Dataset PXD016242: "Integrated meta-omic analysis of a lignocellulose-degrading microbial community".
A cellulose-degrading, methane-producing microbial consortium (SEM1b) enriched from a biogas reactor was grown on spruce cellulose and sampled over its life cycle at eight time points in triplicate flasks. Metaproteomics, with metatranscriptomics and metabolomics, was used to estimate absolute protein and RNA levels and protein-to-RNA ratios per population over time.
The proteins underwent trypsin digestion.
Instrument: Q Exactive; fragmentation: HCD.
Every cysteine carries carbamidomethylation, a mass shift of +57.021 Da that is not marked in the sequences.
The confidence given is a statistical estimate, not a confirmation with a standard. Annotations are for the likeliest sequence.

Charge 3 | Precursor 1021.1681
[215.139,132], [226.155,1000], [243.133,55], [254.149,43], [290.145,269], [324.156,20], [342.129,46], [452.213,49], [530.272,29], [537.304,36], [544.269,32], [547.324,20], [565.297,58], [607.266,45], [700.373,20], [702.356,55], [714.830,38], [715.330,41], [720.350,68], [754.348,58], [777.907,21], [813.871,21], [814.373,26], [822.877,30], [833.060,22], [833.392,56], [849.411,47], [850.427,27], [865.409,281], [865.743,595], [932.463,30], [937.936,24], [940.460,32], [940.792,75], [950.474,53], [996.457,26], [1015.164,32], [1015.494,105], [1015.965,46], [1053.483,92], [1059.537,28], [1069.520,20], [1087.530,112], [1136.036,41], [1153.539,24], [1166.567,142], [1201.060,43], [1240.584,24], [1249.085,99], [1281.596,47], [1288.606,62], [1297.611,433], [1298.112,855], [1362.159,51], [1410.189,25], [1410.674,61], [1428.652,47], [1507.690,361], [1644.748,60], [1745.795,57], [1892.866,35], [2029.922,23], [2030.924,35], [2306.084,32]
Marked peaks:
290.145: y2 +DR
607.266: y5 +TTD
720.350: y6 +I
996.457: y8 +FE
1053.483: y9 +G
1166.567: y10 +L
1281.596: y11 +D
1507.690: y13 +PE
754.348: y13^2+
1644.748: y14 +H
822.877: y14^2+
1745.795: y15 +T
1892.866: y16 +F
2029.922: y17 +H
1136.036: y20^2+ +GAI
1249.085: y22^2+ +PE
1297.611: y23^2+ +P
1410.189: y25^2+ +PK
940.460: y25^3+
243.133: b2 +EL
777.907: b14^2+
813.871: y14-H2O^2+
937.936: y16-H2O^2+
1288.606: y23-H2O^2+
547.324: b5-H2O
700.373: b13-H2O^2+
215.139: a2
1015.164: precursor-H2O^3+
1015.494: precursor-NH3^3+
324.156: int. PPE
342.129: int. PED
452.213: int. PPEGA
565.297: int. PPEGAI
814.373: y14-H2O^2+ isotope
940.792: y25^3+ isotope
1298.112: y23^2+ isotope
2030.924: y17 isotope
Rank 1: ELPKPPEGAIHFTHPEDLGFEITTDDR
Reliability: 0.99
Other possibilities: none
PTMs: none; Precursor error: -0.1 ppm; Explained intensity: 56%; Cleavages seen: 16 of 26; Protein: 5,10-methenyltetrahydromethanopterin hydrogenase (hmd, Q50758); Species: Methanothermobacter thermautotrophicus; Observed mass: 3060.482 Da; Order taken from the database: E1-L2, P3-K4, P6-E7, G8-I10, P15-E16, F20-E21, T23-D25, D26-R27